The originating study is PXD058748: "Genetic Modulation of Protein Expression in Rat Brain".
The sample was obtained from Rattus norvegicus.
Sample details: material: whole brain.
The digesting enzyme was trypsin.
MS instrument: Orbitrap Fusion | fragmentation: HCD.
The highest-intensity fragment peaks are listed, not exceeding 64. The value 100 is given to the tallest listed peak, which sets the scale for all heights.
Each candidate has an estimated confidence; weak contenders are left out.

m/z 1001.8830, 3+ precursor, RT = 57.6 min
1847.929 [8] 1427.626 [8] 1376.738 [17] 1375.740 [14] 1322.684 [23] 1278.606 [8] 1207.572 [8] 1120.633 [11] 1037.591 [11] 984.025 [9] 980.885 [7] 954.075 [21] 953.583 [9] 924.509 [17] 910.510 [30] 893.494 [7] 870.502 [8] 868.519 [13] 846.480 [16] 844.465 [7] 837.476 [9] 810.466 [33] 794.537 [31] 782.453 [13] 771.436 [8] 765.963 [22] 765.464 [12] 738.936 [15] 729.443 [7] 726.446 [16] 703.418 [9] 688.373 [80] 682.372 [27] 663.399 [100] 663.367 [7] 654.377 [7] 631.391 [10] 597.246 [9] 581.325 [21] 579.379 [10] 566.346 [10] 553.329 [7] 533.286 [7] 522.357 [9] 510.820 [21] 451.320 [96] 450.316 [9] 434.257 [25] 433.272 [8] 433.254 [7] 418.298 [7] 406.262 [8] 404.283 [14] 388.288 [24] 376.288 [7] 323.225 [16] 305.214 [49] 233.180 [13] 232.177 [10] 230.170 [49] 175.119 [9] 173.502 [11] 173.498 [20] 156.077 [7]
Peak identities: y1 +K[+304.2071] 451.320; y2 +D 566.346; y3 +P 663.399; y4 +F 810.466; y5 +N 924.509; y6 +L 1037.591; b2 +[+304.2071]-GK[+304.2071] 794.537; b4(2+) +PE 510.820; b6(2+) +LQ 631.391; b8(2+) +GS 703.418; b9(2+) +A 738.936; b10(2+) +S 782.453; b11(2+) +Q 846.480; b12(2+) +Q 910.510; b13(2+) +M[+15.9949] 984.025; y7-CH4SO 1120.633; y9-CH4SO 1376.738; b11-H2O(2+) 837.476; intact tag 305.214
Possible identities:
1) [+304.2071]-GK[+304.2071]PELQGSASQQM[+15.9949]LNFPDK[+304.2071]	near certain, 99%
Formula: C113[13C]21H218N28[15N]6O40S | Mass error: -1.5 ppm | Matched intensity: 44% | Backbone bonds with an ion: 14 of 18 | Protein: SWI/SNF related, matrix associated, actin dependent regulator of chromatin, subfamily c, member 2 (Smarcc2, D4A510) | Position in protein: 577-595 | Neutral mass: 3002.627 Da | Order taken from the database: G1-K2, P3-E4, L5-Q6, G7-S8